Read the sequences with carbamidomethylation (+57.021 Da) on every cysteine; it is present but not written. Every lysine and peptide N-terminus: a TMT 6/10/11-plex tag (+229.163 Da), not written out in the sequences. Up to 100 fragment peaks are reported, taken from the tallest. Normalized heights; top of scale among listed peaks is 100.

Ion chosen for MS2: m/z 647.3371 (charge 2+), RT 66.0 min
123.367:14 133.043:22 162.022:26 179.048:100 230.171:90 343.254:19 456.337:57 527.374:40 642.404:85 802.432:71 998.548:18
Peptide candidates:
1. LLADCITVC [0.99]
Formula: C52[13C]4H97N12[15N]O17S2
Theoretical neutral mass: 1292.6671 Da
Error: -5.8 ppm
Cleavages seen: 6 of 8
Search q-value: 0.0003
Specificity: one end was not made by the enzyme
Order not fixed by the main ion series: I6-V8
Labelled peaks:
immonium C(cam)	133.043
y1	179.048
intact tag	230.171
b1	343.254
b2	456.337
b3	527.374
b4	642.404
b5	802.432
b7-H2O	998.548

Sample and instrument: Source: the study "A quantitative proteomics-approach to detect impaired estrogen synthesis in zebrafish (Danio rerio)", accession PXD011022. The sample was taken from Danio rerio. Conditions of this sample: material: liver; time: 21 days exposure. The proteins underwent trypsin digestion. What were the spectra measured on? Q Exactive.